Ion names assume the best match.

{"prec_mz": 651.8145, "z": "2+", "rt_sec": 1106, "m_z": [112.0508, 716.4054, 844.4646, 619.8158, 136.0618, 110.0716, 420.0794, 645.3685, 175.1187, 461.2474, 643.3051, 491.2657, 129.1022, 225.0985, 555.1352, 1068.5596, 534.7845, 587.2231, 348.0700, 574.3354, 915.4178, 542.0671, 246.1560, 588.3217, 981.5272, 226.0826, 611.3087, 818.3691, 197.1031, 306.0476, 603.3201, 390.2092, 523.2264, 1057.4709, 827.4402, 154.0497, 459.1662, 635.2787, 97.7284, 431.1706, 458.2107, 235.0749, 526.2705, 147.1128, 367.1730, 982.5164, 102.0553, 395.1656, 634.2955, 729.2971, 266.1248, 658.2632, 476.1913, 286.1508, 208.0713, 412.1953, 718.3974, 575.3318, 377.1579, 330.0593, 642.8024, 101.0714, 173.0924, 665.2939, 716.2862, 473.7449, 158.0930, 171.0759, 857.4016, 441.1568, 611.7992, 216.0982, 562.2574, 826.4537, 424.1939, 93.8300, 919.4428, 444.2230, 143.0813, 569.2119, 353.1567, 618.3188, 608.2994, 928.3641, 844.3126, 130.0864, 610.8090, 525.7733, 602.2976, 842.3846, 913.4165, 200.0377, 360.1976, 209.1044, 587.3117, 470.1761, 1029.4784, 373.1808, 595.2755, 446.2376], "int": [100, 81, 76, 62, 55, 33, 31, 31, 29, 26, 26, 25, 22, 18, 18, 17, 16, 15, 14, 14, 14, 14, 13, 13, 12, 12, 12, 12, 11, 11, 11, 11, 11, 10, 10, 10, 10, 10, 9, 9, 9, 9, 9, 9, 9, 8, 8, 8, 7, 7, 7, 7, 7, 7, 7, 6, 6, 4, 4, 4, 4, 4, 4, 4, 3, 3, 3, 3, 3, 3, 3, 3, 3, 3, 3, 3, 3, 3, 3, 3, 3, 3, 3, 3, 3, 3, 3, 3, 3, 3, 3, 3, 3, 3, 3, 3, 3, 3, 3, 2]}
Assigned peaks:
175.1187,y1 +R
390.2092,y3 +SQ
461.2474,y4 +A
574.3354,y5 +I
645.3685,y6 +A
716.4054,y7 +A
844.4646,y8 +Q
981.5272,y9 +H
491.2657,y9(2+)
1068.5596,y10 +S
534.7845,y10(2+)
608.2994,y11(2+) +M[+15.9949]
235.0749,b2 +SM[+15.9949]
459.1662,b4 +SH
587.2231,b5 +Q
658.2632,b6 +A
729.2971,b7 +A
842.3846,b8 +I
913.4165,b9 +A
158.0930,y1-NH3
286.1508,y2-NH3
373.1808,y3-NH3
444.2230,y4-NH3
826.4537,y8-H2O
827.4402,y8-NH3
525.7733,y10-H2O(2+)
526.2705,y10-NH3(2+)
171.0759,b2-CH4SO
395.1656,b4-CH4SO
441.1568,b4-H2O
523.2264,b5-CH4SO
569.2119,b5-H2O
431.1706,a4
619.8158,p-CH4SO(2+)
643.3051,p-NH3(2+)
143.0813,int AA
197.1031,int SH-CO
216.0982,int SQ
225.0985,int SH
266.1248,int HQ
353.1567,int SHQ
424.1939,int SHQA
101.0714,Q immonium
110.0716,H immonium
Plausible peptides: {"SM[+15.9949]SHQAAIASQR": 0.99}
Mods: oxidation on M2
Calculated mass: 1301.6146 Da
Mass error: -0.1 ppm
Bonds covered: 10 of 11
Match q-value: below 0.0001
Protein: Vacuolar protein sorting-associated protein 26B (Vps26b, Q8C0E2)
Protein positions: 302-313
Taxon: Mus musculus
Measured neutral mass: 1301.614 Da

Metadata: Species of origin: Mus musculus. The digest was prepared with trypsin. Fragmentation: HCD; instrument: Q Exactive Plus.